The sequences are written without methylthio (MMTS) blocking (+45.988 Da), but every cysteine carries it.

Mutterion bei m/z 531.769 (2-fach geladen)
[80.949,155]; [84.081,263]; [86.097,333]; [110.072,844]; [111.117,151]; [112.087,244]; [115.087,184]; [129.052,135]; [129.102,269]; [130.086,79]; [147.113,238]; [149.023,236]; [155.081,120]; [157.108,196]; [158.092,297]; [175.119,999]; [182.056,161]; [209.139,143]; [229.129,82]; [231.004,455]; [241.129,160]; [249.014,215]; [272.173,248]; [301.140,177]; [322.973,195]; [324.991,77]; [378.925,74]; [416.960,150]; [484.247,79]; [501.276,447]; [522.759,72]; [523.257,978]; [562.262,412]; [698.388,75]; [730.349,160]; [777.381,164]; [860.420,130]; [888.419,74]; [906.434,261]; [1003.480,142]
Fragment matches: y1 +R 175.12, y5 501.28, y7 +FE 777.38, y8 +E 906.43, b4 562.26, b6 +PA 730.35, b8 +SA 888.42, y1-H2O 157.11, y1-NH3 158.09, y2-NH3 229.13, y5-NH3 484.25, a8 860.42, precursor-H2O(2+) 522.76, precursor-NH3(2+) 523.26, imm(R-NH3) 112.09
Possible sequences:
  REFEPASAR: 99%
PTMs: none; Molecular formula: C45H71N15O15; Calculated monoisotopic mass: 1061.5254 Da; Matched intensity: 47%; Protein: Ubiquitin carboxyl-terminal hydrolase 39 (USP39, Q53GS9); Position in protein: 52-60; Taxon: Homo sapiens; Residues whose order the peaks leave open: F3-E4, P5-A6, S7-A8

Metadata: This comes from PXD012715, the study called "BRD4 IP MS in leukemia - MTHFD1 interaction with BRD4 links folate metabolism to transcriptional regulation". The sample was sourced from Homo sapiens. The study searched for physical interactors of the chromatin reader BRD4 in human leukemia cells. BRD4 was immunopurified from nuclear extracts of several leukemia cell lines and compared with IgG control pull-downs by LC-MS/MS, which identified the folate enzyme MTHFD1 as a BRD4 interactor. Recorded for this sample: material: nuclear extract of leukemia cells; extract: BRD4 immunopurification, on-bead digest. The digesting enzyme was trypsin. Fragmentation was carried out by HCD, with Q Exactive as the instrument.